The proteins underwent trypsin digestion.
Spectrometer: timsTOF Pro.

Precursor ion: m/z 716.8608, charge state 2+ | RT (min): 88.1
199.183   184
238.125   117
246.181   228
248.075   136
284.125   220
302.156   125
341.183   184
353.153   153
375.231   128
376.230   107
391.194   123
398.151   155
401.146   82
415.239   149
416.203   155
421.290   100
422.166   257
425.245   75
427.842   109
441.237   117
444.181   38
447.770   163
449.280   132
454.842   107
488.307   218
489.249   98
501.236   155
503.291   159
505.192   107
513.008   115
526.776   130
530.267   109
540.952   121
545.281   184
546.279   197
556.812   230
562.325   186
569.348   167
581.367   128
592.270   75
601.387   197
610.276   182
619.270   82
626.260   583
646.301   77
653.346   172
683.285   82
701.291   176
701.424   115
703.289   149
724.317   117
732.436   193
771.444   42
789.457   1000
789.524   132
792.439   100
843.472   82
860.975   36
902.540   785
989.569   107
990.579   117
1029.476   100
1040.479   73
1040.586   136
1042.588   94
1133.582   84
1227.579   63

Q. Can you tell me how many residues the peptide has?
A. 13 residues.

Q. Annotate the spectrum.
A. y2 at 246.18, y3 at 375.23, y4 at 488.31, y5 at 601.39, y6 at 732.44, y7 at 789.46, y8 at 902.54, y9 at 989.57, b3 at 284.13, b7 at 701.29, y7-H2O at 771.44, b6-H2O at 626.26, b7-H2O at 683.29, b10-H2O at 1040.48, int. LGM at 302.16, int. LGML at 415.24, y9 isotope at 990.58

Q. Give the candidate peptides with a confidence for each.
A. [Gln->pyro-Glu]-QTAC[Carbamidomethyl]SLGMLLEVK [very high, 99%]

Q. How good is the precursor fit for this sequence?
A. The theoretical m/z is 716.8624, which gives an error of -2.2 ppm.

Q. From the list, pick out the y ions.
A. y2, y3, y4, y5, y6, y7, y8 and y9.

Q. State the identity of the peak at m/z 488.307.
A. That's y4 at m/z 488.307, in other words the last 4 residues (LEVK), charge 1+.

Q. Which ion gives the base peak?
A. The peak at m/z 789.457 comes from y7, that is, the last 7 residues (GMLLEVK), charge 1+.